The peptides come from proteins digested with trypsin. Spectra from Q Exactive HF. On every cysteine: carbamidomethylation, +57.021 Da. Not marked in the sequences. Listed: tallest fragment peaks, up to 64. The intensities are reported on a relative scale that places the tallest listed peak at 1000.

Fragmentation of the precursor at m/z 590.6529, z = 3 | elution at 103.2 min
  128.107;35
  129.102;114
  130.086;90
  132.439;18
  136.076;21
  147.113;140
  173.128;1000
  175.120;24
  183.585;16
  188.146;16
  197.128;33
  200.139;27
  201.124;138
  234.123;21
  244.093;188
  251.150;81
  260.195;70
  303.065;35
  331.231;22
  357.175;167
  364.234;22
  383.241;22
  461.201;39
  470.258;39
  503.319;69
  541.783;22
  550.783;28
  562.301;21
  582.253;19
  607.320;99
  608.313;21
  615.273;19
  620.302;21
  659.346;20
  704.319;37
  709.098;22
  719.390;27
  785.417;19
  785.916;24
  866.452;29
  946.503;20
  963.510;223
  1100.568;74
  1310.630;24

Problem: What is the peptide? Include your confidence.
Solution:
#1 SLDQLLHPTFDTAALK | 98%

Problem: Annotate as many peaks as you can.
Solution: a2 at 173.13; y9 at 963.51; internal-DQ at 244.09; internal-LDQ at 357.18; y1 at 147.11; b2 at 201.12; y1-H2O at 129.10; y1-NH3 at 130.09; internal-LH at 251.15; y10 at 1100.57; y2 at 260.20; y5 at 503.32; internal-LDQL at 470.26; internal-PTFD at 461.20; y8 at 866.45; y10++ at 550.78; y13-NH3++ at 719.39; y14++ isotope at 785.92; y3 at 331.23; internal-LLH at 364.23; y10-H2O++ at 541.78; y9-NH3 at 946.50; y14++ at 785.42

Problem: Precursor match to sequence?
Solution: The calculated m/z equals 590.6526; accordingly, the error equals +0.5 ppm.

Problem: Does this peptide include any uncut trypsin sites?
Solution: No missed cleavages.

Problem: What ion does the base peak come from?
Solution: For m/z 173.128, the assignment is a2: the first 2 residues (SL), charge 1+, minus CO.

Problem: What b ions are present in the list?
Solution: b2.